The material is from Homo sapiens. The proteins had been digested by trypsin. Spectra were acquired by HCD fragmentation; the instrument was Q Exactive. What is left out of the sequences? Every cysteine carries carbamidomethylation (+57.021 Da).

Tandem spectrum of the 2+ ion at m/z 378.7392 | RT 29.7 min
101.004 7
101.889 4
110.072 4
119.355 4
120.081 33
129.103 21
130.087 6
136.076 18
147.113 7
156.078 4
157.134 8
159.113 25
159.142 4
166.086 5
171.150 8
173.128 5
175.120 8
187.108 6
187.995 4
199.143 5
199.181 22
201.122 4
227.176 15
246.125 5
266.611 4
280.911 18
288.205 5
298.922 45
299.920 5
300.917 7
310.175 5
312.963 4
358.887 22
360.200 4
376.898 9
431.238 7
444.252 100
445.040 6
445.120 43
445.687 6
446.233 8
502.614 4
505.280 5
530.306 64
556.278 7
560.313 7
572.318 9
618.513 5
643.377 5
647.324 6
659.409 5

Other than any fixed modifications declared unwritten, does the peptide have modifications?
None to report.

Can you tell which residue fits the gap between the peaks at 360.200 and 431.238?
Subtraction gives 71.038, which matches the residue mass of alanine (A) (71.037).

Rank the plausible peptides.
LLVAQGR (prob. 0.98)

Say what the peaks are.
* 175.120 = y1 +R
* 360.200 = y3 +QG
* 431.238 = y4 +A
* 530.306 = y5 +V
* 227.176 = b2 +LL
* 199.181 = a2

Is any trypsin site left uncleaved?
None.

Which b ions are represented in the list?
b2.

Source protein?
Angiotensinogen (AGT, P01019), residues 181 to 187.

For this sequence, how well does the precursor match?
The theoretical value, m/z 378.7400, yields a relative error of -2.0 ppm.